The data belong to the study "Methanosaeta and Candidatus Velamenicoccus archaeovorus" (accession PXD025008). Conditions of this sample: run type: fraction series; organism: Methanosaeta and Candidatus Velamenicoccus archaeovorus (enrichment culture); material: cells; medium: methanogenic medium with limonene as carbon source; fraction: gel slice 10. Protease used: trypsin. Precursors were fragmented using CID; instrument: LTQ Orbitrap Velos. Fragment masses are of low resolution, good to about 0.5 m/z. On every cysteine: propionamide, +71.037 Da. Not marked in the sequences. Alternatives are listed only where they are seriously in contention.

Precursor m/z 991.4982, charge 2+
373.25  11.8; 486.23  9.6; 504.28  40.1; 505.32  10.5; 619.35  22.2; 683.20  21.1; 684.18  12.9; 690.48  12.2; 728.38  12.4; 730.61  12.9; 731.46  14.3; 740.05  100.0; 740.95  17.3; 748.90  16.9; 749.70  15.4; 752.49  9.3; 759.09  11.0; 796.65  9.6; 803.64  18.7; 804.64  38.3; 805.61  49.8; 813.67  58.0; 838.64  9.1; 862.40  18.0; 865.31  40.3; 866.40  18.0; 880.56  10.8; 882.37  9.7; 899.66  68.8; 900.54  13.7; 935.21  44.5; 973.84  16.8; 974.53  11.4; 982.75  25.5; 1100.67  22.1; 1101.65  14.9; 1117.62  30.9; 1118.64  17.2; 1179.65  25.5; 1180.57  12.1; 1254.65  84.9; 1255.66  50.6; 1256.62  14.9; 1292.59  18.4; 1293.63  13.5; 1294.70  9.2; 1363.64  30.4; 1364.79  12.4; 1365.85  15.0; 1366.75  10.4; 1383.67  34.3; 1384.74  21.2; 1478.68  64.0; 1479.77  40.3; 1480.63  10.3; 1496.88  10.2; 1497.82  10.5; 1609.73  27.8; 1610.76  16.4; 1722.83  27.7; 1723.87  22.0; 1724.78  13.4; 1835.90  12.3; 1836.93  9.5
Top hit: IAGDELEHQGELADMIIK
Probability: 99%
Elemental formula: C85H140N22O30S | Calculated mass: 1980.9826 Da | Precursor mass error: -0.4 ppm | Explained intensity: 76% | Backbone bonds with an ion: 14 of 17 | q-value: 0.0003 | Neutral mass: 1980.982 Da | Order taken from the database: G3-D4, Q9-E11
Peak annotations:
- y3, 373.25
- b5, 486.23
- y4, 504.28
- y4 M+1, 505.32
- y5, 619.35
- y6, 690.48
- b7, 728.38
- b14^2 or y13-H2O^2, 740.05
- y13^2, 748.90
- b15^2, 805.61
- y14^2, 813.67
- b8, 865.31
- b8 M+1, 866.40
- y16^2, 899.66
- y17^2, 935.21
- parent-H2O^2, 982.75
- y10-NH3, 1100.67
- y10-NH3 M+1, 1101.65
- y10, 1117.62
- y10 M+1, 1118.64
- b11, 1179.65
- b11 M+1, 1180.57
- y11, 1254.65
- y11 M+1, 1255.66
- b12, 1292.59
- b12 M+1, 1293.63
- b13, 1363.64
- b13 M+1, 1364.79
- y12, 1383.67
- y12 M+1, 1384.74
- b14, 1478.68
- b14 M+1, 1479.77
- y13, 1496.88
- y13 M+1, 1497.82
- b15, 1609.73
- b15 M+1, 1610.76
- b16, 1722.83
- b17, 1835.90
- b17 M+1, 1836.93